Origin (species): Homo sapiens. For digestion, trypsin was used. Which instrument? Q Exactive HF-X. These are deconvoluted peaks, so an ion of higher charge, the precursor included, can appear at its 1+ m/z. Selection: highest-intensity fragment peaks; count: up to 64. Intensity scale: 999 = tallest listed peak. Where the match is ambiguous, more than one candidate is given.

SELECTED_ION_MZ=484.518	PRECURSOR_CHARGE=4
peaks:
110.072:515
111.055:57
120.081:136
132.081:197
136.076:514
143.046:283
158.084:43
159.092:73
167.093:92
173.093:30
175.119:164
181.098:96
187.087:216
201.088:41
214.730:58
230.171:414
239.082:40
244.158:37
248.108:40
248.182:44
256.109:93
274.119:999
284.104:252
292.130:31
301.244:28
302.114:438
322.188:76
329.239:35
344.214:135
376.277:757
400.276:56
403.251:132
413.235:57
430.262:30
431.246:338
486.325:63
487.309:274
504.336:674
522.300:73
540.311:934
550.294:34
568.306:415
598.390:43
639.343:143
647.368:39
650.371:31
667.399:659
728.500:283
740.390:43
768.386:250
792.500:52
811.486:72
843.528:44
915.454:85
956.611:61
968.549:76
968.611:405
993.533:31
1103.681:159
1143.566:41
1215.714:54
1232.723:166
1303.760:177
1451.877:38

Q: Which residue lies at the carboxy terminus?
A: R = arginine.

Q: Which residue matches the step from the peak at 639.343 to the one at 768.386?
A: It works out to 129.043, which fits glutamate (E) (residue mass 129.043).

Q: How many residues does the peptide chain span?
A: Residues: 12.

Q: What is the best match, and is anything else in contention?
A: (+229.16)-NSHAEFLDIM(+15.99)K(+229.16)R (99%)

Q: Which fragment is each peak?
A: 175.119 is y1, 792.500 is y4, 344.214 is b1, 431.246 is b2, 568.306 is b3, 639.343 is b4, 768.386 is b5, 915.454 is b6, 1143.566 is b8, 728.500 is y4-CH4SO, 843.528 is y5-CH4SO, 956.611 is y6-CH4SO, 1103.681 is y7-CH4SO, 1232.723 is y8-CH4SO, 1303.760 is y9-CH4SO, 413.235 is b2-H2O, 550.294 is b3-H2O, 403.251 is a2, 540.311 is a3, 740.390 is a5, 110.072 is imm H, 120.081 is imm F, 230.171 is cleaved tag

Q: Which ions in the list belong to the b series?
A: b1, b2, b3, b4, b5, b6 and b8.